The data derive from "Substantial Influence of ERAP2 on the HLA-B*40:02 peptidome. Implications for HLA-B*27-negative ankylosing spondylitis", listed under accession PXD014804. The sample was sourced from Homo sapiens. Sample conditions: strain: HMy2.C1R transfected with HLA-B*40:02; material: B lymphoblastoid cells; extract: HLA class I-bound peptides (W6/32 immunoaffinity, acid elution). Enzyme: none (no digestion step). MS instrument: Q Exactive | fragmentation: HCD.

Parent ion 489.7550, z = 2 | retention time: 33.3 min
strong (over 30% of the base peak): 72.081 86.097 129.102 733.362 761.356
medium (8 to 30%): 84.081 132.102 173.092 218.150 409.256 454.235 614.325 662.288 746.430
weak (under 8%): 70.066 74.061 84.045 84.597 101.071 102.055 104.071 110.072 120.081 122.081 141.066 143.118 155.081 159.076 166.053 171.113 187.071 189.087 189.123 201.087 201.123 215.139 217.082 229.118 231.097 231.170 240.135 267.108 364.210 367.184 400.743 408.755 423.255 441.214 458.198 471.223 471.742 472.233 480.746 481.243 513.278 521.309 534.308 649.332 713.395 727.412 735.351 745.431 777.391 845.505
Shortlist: {"GERDFGVKA": "98%"}
Mods: none
Calculated mass: 977.4930 Da
Mass error: +2.5 ppm
Share of listed intensity explained: 42%
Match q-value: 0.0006
From protein: Adenosine deaminase (ADA, P00813)
Location: 140-148
Species: Homo sapiens
Peak assignments:
b7 761.356
V immonium 72.081
a7 733.362
K-NH3 immonium 84.081
y2 218.150
b6 662.288
b4 458.198
b2 187.071
y2-NH3 201.123
E immonium 102.055
precursor-NH3^2+ 481.243
precursor-H2O^2+ 480.746
E-H2O immonium 84.045
a2 159.076
F immonium 120.081
y5 521.309